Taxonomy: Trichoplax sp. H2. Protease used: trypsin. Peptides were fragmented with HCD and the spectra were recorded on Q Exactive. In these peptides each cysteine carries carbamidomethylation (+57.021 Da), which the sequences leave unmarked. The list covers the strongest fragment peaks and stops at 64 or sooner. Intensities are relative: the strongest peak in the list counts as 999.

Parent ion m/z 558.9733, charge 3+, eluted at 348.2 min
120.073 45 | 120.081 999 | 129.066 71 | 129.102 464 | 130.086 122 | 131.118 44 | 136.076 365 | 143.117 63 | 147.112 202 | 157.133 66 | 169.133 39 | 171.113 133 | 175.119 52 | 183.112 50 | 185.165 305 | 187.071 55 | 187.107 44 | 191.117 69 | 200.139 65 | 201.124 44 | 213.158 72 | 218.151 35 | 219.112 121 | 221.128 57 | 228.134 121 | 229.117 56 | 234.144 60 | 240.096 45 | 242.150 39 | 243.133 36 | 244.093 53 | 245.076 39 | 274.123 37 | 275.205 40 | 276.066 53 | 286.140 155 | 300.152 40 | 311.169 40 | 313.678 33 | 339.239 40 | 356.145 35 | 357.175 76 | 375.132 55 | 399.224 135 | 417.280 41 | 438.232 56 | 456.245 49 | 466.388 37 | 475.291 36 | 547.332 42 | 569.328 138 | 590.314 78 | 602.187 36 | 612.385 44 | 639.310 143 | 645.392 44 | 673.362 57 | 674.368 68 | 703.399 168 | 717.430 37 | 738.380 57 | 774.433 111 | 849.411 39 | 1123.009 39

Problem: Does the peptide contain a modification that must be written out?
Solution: No, there is none to report.

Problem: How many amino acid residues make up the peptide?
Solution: Length: 15 residues.

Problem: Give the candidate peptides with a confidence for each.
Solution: {"VLGEVQQFALDQLSK": "99%"}

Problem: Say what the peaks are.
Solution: 120.081: immonium F | 129.102: y1-18 | 185.165: a2 | 147.112: y1 | 703.399: y6 | 286.140: GEV internal | 399.224: b4 | 130.086: y1-17 | 774.433: y7 | 590.314: y5 | 357.175: EVQ internal | 213.158: b2 | 234.144: y2 | 475.291: y4

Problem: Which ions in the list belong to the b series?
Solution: b2 and b4.